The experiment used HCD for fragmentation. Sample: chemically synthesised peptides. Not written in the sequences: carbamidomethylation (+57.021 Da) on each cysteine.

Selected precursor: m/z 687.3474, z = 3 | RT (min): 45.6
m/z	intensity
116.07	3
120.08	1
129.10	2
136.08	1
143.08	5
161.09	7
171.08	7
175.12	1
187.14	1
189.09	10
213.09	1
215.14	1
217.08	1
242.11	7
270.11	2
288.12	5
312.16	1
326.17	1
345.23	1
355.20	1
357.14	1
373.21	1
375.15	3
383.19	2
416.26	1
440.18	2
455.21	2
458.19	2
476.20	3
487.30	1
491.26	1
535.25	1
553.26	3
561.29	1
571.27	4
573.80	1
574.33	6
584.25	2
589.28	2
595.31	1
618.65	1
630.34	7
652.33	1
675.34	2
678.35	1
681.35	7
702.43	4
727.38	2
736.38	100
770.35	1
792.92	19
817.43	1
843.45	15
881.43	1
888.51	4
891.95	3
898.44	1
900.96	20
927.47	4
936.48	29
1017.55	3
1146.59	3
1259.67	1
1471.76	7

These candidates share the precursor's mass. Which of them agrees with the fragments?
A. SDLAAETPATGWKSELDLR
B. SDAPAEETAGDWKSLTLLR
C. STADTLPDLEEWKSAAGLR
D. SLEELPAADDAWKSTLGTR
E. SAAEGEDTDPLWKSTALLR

C, sequence STADTLPDLEEWKSAAGLR.

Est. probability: 99%
Peak identities: 175.12 [y1]; 345.23 [y3]; 416.26 [y4]; 487.30 [y5]; 574.33 [y6]; 702.43 [y7]; 888.51 [y8]; 1017.55 [y9]; 1146.59 [y10]; 573.80 [y10^2]; 1259.67 [y11]; 630.34 [y11^2]; 1471.76 [y13]; 736.38 [y13^2]; 792.92 [y14^2]; 843.45 [y15^2]; 900.96 [y16^2]; 936.48 [y17^2]; 189.09 [b2]; 375.15 [b4]; 476.20 [b5]; 589.28 [b6]; 727.38 [y13-H2O^2]; 891.95 [y16-H2O^2]; 927.47 [y17-H2O^2]; 171.08 [b2-H2O]; 242.11 [b3-H2O]; 357.14 [b4-H2O]; 458.19 [b5-H2O]; 571.27 [b6-H2O]; 161.09 [a2]; 681.35 [precursor-H2O^3]; 143.08 [int AA]; 187.14 [int TL-CO]; 213.09 [int PD]; 215.14 [int TL]; 217.08 [int DT]; 270.11 [int TAD-H2O]; 288.12 [int TAD]; 326.17 [int LPD]; 455.21 [int PDLE]; 584.25 [int PDLEE]